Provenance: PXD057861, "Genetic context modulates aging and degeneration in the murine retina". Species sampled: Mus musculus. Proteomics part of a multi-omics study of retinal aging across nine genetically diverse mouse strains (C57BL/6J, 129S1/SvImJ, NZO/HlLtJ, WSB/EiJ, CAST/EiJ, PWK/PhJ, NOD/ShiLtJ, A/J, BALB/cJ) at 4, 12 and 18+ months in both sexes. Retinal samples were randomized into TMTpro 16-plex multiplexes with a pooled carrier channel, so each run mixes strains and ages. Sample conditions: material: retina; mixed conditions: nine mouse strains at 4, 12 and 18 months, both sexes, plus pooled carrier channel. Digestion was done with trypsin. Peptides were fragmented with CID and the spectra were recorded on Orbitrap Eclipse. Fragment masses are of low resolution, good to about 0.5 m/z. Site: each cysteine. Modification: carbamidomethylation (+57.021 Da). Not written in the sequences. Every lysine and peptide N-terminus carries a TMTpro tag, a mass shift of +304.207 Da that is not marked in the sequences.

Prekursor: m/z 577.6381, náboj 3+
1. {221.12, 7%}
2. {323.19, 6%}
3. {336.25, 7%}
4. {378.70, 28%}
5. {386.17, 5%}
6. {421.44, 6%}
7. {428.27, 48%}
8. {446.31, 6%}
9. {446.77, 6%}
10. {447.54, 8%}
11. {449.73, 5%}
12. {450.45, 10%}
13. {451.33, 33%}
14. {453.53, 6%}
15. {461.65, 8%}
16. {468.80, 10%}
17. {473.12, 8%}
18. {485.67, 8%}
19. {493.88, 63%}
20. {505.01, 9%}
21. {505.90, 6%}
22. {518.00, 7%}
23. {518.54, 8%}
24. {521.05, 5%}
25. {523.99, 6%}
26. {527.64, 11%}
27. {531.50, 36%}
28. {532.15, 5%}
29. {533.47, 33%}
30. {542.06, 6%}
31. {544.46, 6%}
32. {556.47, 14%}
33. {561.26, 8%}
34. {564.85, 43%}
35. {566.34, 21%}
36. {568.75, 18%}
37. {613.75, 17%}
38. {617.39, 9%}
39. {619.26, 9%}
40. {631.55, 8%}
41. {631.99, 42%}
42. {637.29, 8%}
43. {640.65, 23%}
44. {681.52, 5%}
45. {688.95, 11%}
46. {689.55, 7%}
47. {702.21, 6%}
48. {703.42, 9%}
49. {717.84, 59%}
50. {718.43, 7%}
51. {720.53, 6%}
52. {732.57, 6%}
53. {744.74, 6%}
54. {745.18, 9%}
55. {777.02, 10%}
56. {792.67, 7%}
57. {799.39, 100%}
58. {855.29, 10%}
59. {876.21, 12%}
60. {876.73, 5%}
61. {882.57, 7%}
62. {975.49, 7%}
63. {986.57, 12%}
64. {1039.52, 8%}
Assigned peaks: y4+ (468.80); y6+ +YL (745.18); y7+ +M (876.21); y8+ +V (975.49); b2+ +LL (531.50); b4++ +PQ (378.70); b5+ +V (855.29); b5++ (428.27); b6+ +M (986.57); b6++ (493.88); b8++ +YL (631.99); b10++ +DG (717.84); b11++ +Y (799.39); b7-H2O++ (566.34)
Possible identities:
1. LLPQVMYLDGYD | 90%
PTMs: only the fixed ones | Formula: C74[13C]7H124N14[15N]2O23S | Explained intensity: 48% | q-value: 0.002 | Protein match: Acidic leucine-rich nuclear phosphoprotein 32 family member A (Anp32a, O35381) | Protein positions: 138-149 | Taxon: Mus musculus | Order not shown by the fragments: L1-L2, P3-Q4, Y7-L8, D9-G10